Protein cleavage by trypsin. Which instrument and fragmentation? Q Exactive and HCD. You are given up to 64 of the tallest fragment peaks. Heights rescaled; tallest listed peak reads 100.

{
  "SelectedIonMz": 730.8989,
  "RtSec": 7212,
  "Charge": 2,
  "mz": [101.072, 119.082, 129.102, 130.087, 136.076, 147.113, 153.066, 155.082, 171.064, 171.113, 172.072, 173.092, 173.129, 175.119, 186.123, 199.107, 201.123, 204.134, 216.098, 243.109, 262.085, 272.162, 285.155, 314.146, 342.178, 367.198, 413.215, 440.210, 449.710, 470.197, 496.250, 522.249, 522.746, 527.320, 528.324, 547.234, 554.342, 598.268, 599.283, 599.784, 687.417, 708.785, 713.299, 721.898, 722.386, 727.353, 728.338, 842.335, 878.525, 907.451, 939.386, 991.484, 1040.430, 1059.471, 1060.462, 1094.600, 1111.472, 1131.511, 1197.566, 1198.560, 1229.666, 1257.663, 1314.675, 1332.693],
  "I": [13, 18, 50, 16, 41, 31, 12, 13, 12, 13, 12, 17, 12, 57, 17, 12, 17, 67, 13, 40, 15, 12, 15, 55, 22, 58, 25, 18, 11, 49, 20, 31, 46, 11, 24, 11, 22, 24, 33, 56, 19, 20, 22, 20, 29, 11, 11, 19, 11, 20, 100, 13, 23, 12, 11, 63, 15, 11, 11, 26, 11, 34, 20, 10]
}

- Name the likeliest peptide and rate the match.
  * GNLLRPLNSEYGK: high, 99%

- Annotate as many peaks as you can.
  - 147.113: y1
- 204.134: y2
- 367.198: y3
- 907.451: y8
- 172.072: b2
- 285.155: b3
- 554.342: b5
- 878.525: b8
- 1094.600: b10
- 1257.663: b11
- 1314.675: b12
- 129.102: y1-H2O
- 130.087: y1-NH3
- 186.123: y2-H2O
- 1229.666: a11
- 721.898: precursor-H2O²⁺
- 722.386: precursor-NH3²⁺
- 136.076: immonium Y

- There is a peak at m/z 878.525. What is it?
  That's b8 at m/z 878.525, in other words the first 8 residues (GNLLRPLN), charge 1+.

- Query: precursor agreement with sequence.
  Since the calculated m/z is 730.8964, the error works out to +3.4 ppm.

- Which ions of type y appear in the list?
  y1, y2, y3 and y8.